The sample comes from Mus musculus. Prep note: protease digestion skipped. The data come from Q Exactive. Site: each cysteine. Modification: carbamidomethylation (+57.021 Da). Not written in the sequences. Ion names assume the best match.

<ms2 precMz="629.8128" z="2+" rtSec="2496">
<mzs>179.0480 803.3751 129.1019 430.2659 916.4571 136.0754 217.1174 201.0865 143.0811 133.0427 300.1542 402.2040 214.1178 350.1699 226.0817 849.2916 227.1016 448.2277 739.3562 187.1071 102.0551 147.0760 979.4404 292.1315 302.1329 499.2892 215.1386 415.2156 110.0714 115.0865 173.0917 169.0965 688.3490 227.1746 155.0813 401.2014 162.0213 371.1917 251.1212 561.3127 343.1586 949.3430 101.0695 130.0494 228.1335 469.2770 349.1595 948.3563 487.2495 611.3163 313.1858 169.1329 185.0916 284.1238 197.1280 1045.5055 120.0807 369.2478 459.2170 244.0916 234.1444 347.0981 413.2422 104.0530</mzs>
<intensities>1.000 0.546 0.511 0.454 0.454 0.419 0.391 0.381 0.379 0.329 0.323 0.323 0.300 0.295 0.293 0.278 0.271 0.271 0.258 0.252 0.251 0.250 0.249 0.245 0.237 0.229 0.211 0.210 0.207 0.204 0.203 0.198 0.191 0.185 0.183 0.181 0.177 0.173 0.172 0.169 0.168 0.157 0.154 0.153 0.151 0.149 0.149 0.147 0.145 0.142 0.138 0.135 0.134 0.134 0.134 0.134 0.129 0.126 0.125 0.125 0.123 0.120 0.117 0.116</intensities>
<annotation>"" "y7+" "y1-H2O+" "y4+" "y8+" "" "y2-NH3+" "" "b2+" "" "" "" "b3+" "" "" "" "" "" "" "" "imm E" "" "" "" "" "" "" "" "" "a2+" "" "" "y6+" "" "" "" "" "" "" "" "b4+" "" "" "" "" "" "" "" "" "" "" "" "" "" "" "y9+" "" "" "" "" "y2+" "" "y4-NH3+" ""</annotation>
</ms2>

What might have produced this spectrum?
AAAEIDEEPVSK
Confidence: 99%
Lower-ranked matches: nothing close

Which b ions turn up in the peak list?
b2, b3 and b4.

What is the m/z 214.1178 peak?
The peak at m/z 214.1178 is assigned to b3+, which represents the first 3 residues (AAA), charge 1+.

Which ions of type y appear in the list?
y2, y4, y6, y7, y8 and y9.